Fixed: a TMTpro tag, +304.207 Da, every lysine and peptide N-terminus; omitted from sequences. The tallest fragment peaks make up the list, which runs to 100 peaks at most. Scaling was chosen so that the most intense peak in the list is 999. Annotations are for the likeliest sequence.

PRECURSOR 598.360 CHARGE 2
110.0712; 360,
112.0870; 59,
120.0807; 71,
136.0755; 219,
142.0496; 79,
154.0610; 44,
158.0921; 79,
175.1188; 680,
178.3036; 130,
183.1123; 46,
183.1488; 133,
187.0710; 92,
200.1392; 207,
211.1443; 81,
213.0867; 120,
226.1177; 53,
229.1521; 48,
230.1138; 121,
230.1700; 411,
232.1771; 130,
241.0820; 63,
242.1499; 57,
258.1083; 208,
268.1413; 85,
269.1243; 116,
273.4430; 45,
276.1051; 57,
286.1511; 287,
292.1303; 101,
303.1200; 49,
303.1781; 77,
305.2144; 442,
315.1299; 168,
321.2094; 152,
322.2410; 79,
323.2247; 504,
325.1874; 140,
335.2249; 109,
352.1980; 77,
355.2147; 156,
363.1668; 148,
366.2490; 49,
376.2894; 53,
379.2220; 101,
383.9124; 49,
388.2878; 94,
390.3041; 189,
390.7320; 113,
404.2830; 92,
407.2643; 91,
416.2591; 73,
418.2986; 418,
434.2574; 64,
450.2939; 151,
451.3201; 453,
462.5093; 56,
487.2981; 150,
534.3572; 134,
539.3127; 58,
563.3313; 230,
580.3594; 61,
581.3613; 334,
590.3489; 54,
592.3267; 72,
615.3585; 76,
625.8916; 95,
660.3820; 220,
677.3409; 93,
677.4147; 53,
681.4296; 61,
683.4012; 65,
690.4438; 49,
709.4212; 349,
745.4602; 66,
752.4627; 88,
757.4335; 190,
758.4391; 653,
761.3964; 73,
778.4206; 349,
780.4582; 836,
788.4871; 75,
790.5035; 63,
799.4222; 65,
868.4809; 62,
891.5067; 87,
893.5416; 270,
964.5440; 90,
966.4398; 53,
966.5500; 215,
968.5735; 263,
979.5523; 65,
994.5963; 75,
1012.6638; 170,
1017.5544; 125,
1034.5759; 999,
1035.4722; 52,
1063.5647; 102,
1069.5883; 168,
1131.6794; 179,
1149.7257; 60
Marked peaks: 175.12 y1, 303.18 y2, 416.26 y3, 487.30 y4, 615.36 y5, 778.42 y6, 418.30 b1, 581.36 b2, 709.42 b3, 780.46 b4, 893.54 b5, 158.09 y1-17, 286.15 y2-17, 761.40 y6-17, 390.30 a1, 681.43 a3, 752.46 a4, 363.17 int YQA, 112.09 Imm-R-17, 136.08 Imm-Y, 305.21 cleaved tag
Call: LYQAIQR (prob. 99%)
Mods: only the fixed ones
Elemental formula: C48[13C]7H91N13[15N]2O14
Monoisotopic mass: 1194.7045 Da
Intensity explained: 33%
Cleavages seen: 6 of 6
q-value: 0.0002
Source protein: Conserved oligomeric Golgi complex subunit 4 (Cog4, Q8R1U1)
Position in protein: 122-128
Protein's organism: Mus musculus
Measured neutral mass: 1194.705 Da
Residues the ladder does not order: none

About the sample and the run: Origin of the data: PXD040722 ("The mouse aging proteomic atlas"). Sample organism: Mus musculus. The peptides result from digestion with trypsin. Data acquired on Orbitrap Fusion Lumos.